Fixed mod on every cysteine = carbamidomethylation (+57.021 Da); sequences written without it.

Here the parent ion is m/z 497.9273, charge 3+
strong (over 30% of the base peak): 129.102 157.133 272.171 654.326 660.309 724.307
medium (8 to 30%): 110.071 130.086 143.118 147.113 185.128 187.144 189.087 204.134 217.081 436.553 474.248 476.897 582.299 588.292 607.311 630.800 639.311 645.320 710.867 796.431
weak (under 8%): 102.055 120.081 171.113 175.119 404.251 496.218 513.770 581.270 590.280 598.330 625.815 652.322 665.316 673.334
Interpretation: ALGSHVDRHDSIGK
Confidence in the match: 0.99
Other possibilities: none found
Modified residues: none | Monoisotopic mass: 1490.7590 Da | Precursor error: +0.7 ppm | Bonds covered: 8 of 13 | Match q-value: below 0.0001 | Protein's organism: Bacteroides intestinalis | Observed mass: 1490.760 Da | Stretches of unproven order: V6-D10, S11-I12
Ion assignments:
m/z 110.07: imm H
m/z 129.10: y(1)-H2O
m/z 130.09: y(1)-NH3
m/z 143.12: int. LG-CO
m/z 147.11: y(1)
m/z 157.13: a(2)
m/z 171.11: int. LG
m/z 185.13: b(2)
m/z 204.13: y(2)
m/z 404.25: y(4)
m/z 436.55: y(12) 3+
m/z 474.25: y(13) 3+
m/z 513.77: y(9) 2+
m/z 582.30: y(10) 2+
m/z 625.82: y(11) 2+
m/z 639.31: y(6)-NH3
m/z 645.32: y(12)-H2O 2+
m/z 654.33: y(12) 2+
m/z 673.33: b(13) 2+
m/z 710.87: y(13) 2+

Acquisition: Proteolysis: trypsin. These are HCD spectra acquired on Orbitrap Exploris 480.